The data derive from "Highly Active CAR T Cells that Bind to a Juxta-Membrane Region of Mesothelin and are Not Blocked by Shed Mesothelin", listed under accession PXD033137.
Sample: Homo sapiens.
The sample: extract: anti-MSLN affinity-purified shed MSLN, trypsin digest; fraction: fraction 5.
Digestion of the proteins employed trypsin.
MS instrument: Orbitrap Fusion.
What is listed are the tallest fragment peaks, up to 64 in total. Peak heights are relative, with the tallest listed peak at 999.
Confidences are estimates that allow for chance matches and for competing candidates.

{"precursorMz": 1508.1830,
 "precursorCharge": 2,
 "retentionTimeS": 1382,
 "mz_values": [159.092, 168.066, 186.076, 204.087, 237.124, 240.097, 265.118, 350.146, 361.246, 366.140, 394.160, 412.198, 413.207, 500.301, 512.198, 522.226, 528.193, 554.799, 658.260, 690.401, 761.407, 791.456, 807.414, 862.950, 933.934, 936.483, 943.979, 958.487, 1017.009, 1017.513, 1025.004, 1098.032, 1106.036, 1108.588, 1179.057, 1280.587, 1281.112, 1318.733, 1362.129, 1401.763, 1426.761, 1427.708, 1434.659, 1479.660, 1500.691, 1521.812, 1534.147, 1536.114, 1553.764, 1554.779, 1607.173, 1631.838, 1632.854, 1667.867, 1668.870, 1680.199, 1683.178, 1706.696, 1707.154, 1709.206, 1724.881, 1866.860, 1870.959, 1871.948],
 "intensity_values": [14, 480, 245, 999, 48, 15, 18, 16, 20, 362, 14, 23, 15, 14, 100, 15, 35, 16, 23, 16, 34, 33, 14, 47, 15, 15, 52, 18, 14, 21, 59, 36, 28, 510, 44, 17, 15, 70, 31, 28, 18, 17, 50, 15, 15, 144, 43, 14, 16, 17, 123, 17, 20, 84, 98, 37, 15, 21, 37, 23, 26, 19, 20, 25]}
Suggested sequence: KWNVTSLETLK with an N-glycan of about 1696 Da, composition not settled, taking the precursor as the M+1 isotope peak (high, 90%)
Observed mass: 3014.351 Da
Peak annotations: HexNAc oxonium (204.087), HexNAc-2H2O oxonium (168.066), HexHexNAc oxonium (366.140), HexNAc-H2O oxonium (186.076), Y1 (1521.812), HexHexNAcFuc oxonium (512.198), Y1+Fuc iso1 (1668.870), Y1+Fuc (1667.867), Y0 (1318.733), Y4++ (1025.004), Y3++ (943.979), Y2++ (862.950), Hex2HexNAc oxonium (528.193), Y1++ (761.407), y7 (791.456), Y5++ (1106.036), Y2 (1724.881), Y2+Fuc iso1 (1871.948), b3-NH3 (412.198), y3 (361.246), Y2+Fuc (1870.959), b8 (958.487), y6 (690.401), immonium W (159.092)